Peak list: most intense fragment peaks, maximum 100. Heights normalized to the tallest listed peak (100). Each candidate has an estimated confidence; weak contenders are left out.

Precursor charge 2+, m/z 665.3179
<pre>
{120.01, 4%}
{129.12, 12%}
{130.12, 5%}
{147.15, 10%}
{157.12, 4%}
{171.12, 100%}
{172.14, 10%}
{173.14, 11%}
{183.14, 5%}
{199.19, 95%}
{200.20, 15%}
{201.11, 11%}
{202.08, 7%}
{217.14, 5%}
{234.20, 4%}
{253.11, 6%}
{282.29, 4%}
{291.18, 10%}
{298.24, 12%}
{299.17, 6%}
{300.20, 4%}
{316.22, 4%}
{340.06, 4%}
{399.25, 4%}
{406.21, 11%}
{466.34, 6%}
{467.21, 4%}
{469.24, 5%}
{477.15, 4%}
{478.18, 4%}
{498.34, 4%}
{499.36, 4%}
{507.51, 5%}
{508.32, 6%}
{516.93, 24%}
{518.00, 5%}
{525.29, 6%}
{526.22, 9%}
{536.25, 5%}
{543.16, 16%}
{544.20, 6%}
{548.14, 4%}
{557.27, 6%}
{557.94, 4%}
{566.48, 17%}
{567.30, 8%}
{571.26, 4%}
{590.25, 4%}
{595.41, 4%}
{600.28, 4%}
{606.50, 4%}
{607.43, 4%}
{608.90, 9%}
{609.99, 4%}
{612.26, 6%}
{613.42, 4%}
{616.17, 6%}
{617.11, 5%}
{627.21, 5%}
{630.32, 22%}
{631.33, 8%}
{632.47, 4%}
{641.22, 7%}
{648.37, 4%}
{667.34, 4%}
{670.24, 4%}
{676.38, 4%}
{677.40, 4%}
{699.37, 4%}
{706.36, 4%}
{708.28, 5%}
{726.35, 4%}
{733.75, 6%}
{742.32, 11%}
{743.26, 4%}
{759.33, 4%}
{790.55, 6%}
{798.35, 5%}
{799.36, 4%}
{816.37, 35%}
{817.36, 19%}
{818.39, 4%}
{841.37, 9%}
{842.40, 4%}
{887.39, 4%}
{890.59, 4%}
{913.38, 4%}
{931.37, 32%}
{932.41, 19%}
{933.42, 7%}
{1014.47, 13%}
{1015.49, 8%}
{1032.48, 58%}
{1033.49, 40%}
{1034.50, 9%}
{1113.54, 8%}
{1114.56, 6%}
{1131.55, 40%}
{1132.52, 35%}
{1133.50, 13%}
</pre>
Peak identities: 147.15 is y1 +K, 234.20 is y2 +S, 291.18 is y3 +G, 406.21 is y4 +D, 543.16 is y5 +H, 630.32 is y6 +S, 759.33 is y7 +E, 816.37 is y8 +G, 931.37 is y9 +D, 1032.48 is y10 +T, 516.93 is y10++, 1131.55 is y11 +V, 566.48 is y11++, 199.19 is b2 +VV, 298.24 is b3 +V, 399.25 is b4 +T, 571.26 is b6 +DG, 129.12 is y1-H2O, 217.14 is y2-NH3, 525.29 is y5-H2O, 526.22 is y5-NH3, 612.26 is y6-H2O, 742.32 is y7-NH3, 798.35 is y8-H2O, 913.38 is y9-H2O, 1014.47 is y10-H2O, 1113.54 is y11-H2O, 171.12 is a2, 544.20 is y5 isotope, 631.33 is y6 isotope, 743.26 is y7-NH3 isotope, 817.36 is y8 isotope, 932.41 is y9 isotope, 1015.49 is y10-H2O isotope, 1033.49 is y10 isotope, 1132.52 is y11 isotope
Proposed peptide: VVVTDGESHDGSK
Certainty: confident, 99%
Runners-up: none
PTMs: none; Theoretical neutral mass: 1328.6208 Da; Error: +0.3 ppm; Matched intensity: 67%; Backbone bonds with an ion: 11 of 12; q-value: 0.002; Cleavage: one end was not made by the enzyme

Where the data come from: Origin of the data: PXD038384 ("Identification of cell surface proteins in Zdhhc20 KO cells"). Species sampled: Mus musculus. Experimental condition: material: pancreatic cancer cells; genotype: wild type (parental); extract: cell surface biotinylation enrichment. The digestion used trypsin. Which instrument and fragmentation? Orbitrap Fusion Lumos and HCD. Expect fragment mass errors of up to 0.5 m/z.